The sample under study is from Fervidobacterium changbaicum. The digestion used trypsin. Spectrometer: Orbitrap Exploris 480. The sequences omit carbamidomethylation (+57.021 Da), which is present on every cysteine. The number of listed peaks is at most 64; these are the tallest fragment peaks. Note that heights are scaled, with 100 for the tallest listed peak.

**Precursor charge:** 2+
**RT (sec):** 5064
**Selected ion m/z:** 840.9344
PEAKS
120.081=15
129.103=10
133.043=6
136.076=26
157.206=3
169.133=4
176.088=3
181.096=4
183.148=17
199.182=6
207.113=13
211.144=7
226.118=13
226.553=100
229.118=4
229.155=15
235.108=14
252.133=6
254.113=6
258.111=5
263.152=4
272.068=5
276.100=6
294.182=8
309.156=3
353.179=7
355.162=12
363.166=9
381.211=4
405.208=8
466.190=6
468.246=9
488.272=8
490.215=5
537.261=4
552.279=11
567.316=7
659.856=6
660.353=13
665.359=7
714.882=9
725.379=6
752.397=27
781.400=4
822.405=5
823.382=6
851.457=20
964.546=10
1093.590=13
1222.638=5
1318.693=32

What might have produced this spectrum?
YAQPQEIVSLFNSGK
How sure: 99%
Other possibilities: nothing close

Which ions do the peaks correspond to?
120.081 imm F; 129.103 y1-H2O; 136.076 imm Y; 207.113 a2; 235.108 b2; 355.162 int. PQE; 363.166 b3; 405.208 y4; 468.246 int. PQEI; 552.279 y5; 567.316 int. PQEIV; 659.856 y12++; 665.359 y6; 714.882 y13-H2O++; 752.397 y7; 851.457 y8; 964.546 y9; 1093.590 y10; 1318.693 y12

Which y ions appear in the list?
y4, y5, y6, y7, y8, y9, y10 and y12.